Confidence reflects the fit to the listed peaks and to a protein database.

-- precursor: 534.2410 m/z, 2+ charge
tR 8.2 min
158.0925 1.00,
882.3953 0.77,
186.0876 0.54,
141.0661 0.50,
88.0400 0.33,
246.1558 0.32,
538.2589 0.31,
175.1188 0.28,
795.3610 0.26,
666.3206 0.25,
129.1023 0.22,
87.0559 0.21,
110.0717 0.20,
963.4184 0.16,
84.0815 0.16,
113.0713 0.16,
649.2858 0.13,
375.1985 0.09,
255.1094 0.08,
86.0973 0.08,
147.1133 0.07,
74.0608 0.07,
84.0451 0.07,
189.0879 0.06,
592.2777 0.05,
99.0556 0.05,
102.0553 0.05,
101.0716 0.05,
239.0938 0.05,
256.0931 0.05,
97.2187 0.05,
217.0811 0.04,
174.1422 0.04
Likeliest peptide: NASEQYEAR
How sure: confident
Monoisotopic mass: 1066.4680 Da | Matched intensity: 66% | Bonds covered: 7 of 8 | Species: Myxococcus xanthus | Stretches of unproven order: N1-A2
Fragment assignments: 175.1188 y1; 246.1558 y2; 375.1985 y3; 538.2589 y4; 666.3206 y5; 795.3610 y6; 882.3953 y7; 186.0876 b2; 255.1094 b3-H2O; 256.0931 b3-NH3; 87.0559 a1; 158.0925 a2; 189.0879 internal SE-CO; 217.0811 internal SE; 84.0451 imm E-H2O; 101.0716 imm Q; 102.0553 imm E

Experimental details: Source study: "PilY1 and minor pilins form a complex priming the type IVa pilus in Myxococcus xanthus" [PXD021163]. Source organism: Myxococcus xanthus DK 1622. The peptides come from proteins digested with trypsin. These spectra were measured on Q Exactive.